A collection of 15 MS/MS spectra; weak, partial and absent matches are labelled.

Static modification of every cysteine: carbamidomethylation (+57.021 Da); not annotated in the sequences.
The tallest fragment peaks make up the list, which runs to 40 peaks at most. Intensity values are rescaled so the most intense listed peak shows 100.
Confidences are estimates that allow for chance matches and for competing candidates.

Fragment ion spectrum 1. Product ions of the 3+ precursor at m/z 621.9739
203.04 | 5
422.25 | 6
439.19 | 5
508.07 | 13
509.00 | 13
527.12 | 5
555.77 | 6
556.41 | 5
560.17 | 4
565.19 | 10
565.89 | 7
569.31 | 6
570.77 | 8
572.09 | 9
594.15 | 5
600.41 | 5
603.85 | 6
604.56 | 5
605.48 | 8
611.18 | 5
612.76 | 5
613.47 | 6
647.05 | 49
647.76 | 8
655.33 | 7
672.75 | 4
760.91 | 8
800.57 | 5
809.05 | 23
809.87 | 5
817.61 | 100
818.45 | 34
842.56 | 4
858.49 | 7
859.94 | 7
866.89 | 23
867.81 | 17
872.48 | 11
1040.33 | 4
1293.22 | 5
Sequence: MVNNIYLNFDALHGDK
Confidence in the match: probable
Modified residues: none
Calculated mass: 1862.8985 Da
Order not shown by the fragments: N3-I5, N8-D10, L12-K16
Assigned peaks:
- y14++, 817.61
- y11++, 647.05
- y15++, 866.89
- y9++, 509.00
- y10++, 565.19
- b5, 572.09
- b10-H2O++, 603.85
- y5, 569.31
- a2, 203.04
- y10-H2O++, 556.41
- b10++, 612.76
- y4-NH3, 439.19

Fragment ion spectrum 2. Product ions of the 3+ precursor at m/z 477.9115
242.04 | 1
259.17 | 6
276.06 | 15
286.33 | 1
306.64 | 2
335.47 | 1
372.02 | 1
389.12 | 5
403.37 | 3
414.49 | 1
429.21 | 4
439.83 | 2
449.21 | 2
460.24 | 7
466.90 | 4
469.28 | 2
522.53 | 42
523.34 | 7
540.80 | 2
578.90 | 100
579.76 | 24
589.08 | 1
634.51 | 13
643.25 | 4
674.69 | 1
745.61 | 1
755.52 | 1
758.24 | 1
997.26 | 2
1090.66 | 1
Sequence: FQIGEVFAHMPR
Confidence in the match: secure
Modified residues: none
Calculated mass: 1430.7129 Da
Protein: Prefoldin subunit 4 (Os03g0628900, A0A8J8YMT8)
Order not shown by the fragments: G4-F7, A8-H9, M10-R12
Assigned peaks:
- y10++, 578.90
- y9++, 522.53
- b2, 276.06
- y11-NH3++, 634.51
- b2-NH3, 259.17
- b3, 389.12
- y11++, 643.25
- y3, 403.37
- y5++, 306.64

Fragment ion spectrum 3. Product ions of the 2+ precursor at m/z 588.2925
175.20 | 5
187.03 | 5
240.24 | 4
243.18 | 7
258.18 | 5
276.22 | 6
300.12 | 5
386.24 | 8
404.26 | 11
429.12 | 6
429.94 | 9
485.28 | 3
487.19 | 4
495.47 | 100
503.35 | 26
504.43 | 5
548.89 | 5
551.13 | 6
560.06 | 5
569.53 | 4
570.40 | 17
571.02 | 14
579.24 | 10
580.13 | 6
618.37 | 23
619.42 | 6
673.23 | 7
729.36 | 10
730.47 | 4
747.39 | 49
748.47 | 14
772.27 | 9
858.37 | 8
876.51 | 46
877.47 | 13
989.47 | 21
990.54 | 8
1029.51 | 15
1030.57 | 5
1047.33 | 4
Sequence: GELEEDVKEK
Confidence in the match: secure
Modified residues: none
Calculated mass: 1174.5717 Da
Protein: H/ACA ribonucleoprotein complex subunit 2 (Os06g0274200, B9FSQ2)
Order not shown by the fragments: G1-E2
Assigned peaks:
- y8++, 495.47
- y6, 747.39
- y7, 876.51
- y4, 503.35
- y5, 618.37
- y8, 989.47
- b9, 1029.51
- y6 M+1, 748.47
- y7 M+1, 877.47
- y3, 404.26
- y6-H2O, 729.36
- prec-H2O++, 579.24
- y7-H2O++, 429.94
- b7, 772.27
- y8 M+1, 990.54
- y3-H2O, 386.24
- y7-H2O, 858.37
- b6, 673.23
- y5 M+1, 619.42
- y2, 276.22
- b4, 429.12
- y4 M+1, 504.43
- y2-H2O, 258.18
- b2, 187.03
- b3, 300.12
- b9 M+1, 1030.57
- y4-H2O, 485.28

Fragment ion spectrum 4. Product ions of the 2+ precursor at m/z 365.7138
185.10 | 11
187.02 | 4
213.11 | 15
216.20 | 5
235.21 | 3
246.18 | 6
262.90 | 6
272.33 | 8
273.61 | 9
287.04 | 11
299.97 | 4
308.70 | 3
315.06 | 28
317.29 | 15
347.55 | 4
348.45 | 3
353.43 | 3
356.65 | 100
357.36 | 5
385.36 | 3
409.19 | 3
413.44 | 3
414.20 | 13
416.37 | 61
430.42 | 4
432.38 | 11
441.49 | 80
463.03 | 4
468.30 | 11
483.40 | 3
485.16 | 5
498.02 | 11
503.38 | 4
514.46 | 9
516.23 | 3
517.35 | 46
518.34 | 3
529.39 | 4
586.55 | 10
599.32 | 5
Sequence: GSGIVAAR
Confidence in the match: probable
Modified residues: none
Calculated mass: 729.4133 Da
Order not shown by the fragments: G1-S2, A7-R8
Assigned peaks:
- prec-H2O++, 356.65
- y4, 416.37
- b4, 315.06
- y3, 317.29
- b5, 414.20
- y6, 586.55
- y2, 246.18
- b6, 485.16
- y5, 529.39

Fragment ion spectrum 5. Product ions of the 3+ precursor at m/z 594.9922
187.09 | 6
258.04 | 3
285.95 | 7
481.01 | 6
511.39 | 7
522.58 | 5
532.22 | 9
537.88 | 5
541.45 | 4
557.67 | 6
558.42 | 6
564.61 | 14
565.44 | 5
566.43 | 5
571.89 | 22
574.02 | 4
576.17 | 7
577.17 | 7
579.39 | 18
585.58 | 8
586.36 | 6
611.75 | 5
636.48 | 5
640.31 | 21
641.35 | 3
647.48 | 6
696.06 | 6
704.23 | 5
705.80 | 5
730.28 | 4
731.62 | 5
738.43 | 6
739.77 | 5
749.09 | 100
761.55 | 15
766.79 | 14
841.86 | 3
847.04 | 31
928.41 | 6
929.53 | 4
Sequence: none found

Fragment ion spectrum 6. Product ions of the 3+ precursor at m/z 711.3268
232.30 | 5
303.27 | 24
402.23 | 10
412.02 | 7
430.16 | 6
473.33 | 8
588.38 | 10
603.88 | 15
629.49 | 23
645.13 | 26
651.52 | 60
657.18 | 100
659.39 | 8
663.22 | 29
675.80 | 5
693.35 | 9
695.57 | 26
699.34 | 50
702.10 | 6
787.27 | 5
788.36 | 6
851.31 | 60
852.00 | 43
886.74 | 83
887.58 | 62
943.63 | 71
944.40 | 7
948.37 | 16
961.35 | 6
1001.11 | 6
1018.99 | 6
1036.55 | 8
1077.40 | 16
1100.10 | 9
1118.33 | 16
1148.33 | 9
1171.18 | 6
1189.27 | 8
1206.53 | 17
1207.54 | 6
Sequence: unassigned

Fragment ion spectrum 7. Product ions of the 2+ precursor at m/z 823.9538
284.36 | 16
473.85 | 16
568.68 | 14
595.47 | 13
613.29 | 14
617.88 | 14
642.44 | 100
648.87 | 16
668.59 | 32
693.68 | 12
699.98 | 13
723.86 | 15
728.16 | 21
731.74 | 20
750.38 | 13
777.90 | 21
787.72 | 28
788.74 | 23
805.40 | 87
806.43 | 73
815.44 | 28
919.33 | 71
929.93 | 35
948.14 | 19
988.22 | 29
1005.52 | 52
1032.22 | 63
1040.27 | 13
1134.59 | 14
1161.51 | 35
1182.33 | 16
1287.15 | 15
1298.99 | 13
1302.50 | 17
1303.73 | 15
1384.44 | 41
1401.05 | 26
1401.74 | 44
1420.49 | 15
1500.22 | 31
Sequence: AITEAELNYPSLVVK
Confidence in the match: secure
Modified residues: none
Calculated mass: 1645.8927 Da
Order not shown by the fragments: A1-I2, T3-A5, P10-L12, V14-K15
Assigned peaks:
- y6, 642.44
- y7, 805.40
- y8, 919.33
- y9, 1032.22
- b9, 1005.52
- b13, 1401.74
- y10, 1161.51
- b9-NH3, 988.22
- b7, 728.16
- y13++, 731.74
- b12, 1302.50

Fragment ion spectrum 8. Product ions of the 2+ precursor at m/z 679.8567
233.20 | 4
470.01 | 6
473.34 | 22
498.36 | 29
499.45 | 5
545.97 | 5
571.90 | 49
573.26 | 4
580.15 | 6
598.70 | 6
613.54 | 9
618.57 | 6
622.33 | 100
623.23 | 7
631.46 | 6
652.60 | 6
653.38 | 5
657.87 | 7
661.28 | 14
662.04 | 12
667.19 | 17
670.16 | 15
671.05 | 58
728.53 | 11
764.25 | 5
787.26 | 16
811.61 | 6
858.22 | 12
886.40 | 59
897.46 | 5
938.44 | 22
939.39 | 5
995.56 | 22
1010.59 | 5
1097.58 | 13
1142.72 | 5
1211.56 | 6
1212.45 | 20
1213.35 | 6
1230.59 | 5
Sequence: DTFGPIRVPNDK
Confidence in the match: secure
Modified residues: none
Calculated mass: 1357.6990 Da
Protein: fumarate hydratase (LOC_Os03g21950, Q10LR5)
Order not shown by the fragments: P5-I6, P9-N10
Assigned peaks:
- y11++, 622.33
- b8, 886.40
- prec-H2O++, 671.05
- y10++, 571.90
- y9++, 498.36
- y9, 995.56
- y8, 938.44
- y4, 473.34
- b11, 1212.45
- b7, 787.26
- b10, 1097.58
- y6, 728.53
- y11-H2O++, 613.54
- y8++, 470.01
- b6, 631.46
- b11 M+1, 1213.35
- y8 M+1, 939.39
- y10, 1142.72

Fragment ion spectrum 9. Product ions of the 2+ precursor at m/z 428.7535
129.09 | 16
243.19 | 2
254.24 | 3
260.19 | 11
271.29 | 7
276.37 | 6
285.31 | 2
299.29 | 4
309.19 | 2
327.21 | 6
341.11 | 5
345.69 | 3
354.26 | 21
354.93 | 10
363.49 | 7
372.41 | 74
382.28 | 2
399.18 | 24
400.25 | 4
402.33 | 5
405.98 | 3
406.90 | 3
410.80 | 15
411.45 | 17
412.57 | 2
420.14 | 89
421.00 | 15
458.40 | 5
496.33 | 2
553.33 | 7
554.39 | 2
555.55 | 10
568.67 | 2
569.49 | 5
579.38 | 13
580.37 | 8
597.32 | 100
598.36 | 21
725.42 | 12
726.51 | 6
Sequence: NRQPTKL
Confidence in the match: favoured
Assigned peaks:
- b5, 597.32
- prec-H2O++, 420.14
- b3, 399.18
- b5 M+1, 598.36
- b5-H2O, 579.38
- b6, 725.42
- y2, 260.19
- b2, 271.29
- b6 M+1, 726.51
- y4, 458.40
- b3 M+1, 400.25
- b2-NH3, 254.24
- b3-NH3, 382.28
- b4, 496.33

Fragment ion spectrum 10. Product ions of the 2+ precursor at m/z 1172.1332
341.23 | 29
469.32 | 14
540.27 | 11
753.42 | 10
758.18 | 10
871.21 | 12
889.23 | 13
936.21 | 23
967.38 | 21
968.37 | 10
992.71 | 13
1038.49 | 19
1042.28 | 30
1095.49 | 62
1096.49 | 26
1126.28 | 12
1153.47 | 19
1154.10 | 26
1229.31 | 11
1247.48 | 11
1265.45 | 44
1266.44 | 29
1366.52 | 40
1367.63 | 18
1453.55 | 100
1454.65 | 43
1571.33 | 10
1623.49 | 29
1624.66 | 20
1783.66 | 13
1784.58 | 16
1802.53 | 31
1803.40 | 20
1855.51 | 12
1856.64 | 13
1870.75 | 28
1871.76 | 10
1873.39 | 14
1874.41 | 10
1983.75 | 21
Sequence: not identified

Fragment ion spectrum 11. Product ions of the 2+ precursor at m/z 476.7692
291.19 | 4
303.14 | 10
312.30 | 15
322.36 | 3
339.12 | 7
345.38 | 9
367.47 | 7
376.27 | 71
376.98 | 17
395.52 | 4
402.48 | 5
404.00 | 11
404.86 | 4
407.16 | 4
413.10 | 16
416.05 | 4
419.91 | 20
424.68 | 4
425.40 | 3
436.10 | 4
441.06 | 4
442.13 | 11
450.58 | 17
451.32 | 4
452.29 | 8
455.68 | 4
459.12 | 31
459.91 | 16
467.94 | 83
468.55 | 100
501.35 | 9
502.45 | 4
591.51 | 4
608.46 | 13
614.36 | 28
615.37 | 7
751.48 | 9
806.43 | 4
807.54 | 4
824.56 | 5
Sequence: NSHLRPTK
Confidence in the match: probable
Modified residues: none
Calculated mass: 951.5250 Da
Protein: Os05g0470800 protein (Os05g0470800, B9FJP6)
Order not shown by the fragments: P6-T7
Assigned peaks:
- prec-H2O++, 467.94
- y6++, 376.27
- y5, 614.36
- y7++, 419.91
- b5, 608.46
- b7++, 404.00
- y6, 751.48
- y4, 501.35
- y3, 345.38
- b4, 452.29
- y5 M+1, 615.37
- b3, 339.12
- b7, 806.43
- y4 M+1, 502.45

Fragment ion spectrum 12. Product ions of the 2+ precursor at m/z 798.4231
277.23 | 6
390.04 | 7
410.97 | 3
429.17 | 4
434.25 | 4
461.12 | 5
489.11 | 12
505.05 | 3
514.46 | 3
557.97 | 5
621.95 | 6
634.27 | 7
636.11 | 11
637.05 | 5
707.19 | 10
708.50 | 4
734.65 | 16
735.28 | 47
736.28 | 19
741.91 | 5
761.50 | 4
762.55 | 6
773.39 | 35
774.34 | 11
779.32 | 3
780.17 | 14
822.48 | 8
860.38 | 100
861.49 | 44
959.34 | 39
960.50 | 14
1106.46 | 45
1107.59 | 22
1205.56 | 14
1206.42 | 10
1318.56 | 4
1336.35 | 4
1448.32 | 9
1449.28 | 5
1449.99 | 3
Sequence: unknown

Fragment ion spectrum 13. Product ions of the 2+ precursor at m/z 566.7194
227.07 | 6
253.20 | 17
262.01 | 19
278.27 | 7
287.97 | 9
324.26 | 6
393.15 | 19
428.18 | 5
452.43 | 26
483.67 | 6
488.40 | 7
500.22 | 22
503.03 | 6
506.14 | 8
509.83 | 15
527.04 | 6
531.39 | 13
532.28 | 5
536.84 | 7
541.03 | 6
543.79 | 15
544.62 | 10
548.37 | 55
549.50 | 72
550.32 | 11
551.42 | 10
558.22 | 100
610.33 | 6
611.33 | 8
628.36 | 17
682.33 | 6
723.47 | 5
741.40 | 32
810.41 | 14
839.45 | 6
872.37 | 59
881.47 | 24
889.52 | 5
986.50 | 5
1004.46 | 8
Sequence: unknown

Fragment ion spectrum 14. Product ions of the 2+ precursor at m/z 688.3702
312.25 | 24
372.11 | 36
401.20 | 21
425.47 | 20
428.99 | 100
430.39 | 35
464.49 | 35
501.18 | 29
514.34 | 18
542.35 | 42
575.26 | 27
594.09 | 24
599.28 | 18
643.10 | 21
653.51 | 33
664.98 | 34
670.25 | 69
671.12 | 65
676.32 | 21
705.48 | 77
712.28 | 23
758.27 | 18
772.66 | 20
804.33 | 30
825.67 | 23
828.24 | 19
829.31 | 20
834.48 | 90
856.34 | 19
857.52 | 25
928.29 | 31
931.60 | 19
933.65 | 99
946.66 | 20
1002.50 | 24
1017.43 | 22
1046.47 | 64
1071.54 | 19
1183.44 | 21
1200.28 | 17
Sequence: GGSGAIVEGFAAALR
Confidence in the match: secure
Modified residues: none
Calculated mass: 1374.7256 Da
Protein: Diacylglycerol O-acyltransferase 1-1 (DGAT1-1, Q5I396)
Order not shown by the fragments: G1-A5, G9-F10, A13-R15
Assigned peaks:
- y9, 933.65
- y8, 834.48
- y7, 705.48
- y10, 1046.47
- b7, 542.35
- y4, 430.39
- y5, 501.18
- b10-H2O, 857.52
- b5-H2O, 312.25
- b12, 1017.43
- b11, 946.66
- a7, 514.34

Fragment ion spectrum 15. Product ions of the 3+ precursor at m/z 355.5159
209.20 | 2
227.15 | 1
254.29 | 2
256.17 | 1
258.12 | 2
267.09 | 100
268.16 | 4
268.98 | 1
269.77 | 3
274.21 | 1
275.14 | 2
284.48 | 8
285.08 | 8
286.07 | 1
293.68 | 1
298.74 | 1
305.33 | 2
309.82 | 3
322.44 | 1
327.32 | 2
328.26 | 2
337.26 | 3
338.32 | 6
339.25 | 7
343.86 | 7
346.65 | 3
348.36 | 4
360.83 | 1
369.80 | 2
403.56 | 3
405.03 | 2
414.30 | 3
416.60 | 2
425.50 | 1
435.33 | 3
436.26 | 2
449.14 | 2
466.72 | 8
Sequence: unidentified

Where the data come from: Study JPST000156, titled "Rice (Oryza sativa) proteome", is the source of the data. Organism(s): Oryza sativa. For digestion, trypsin was used. Mass spectrometer: LTQ Orbitrap. Fragment masses are of low resolution, good to about 0.5 m/z.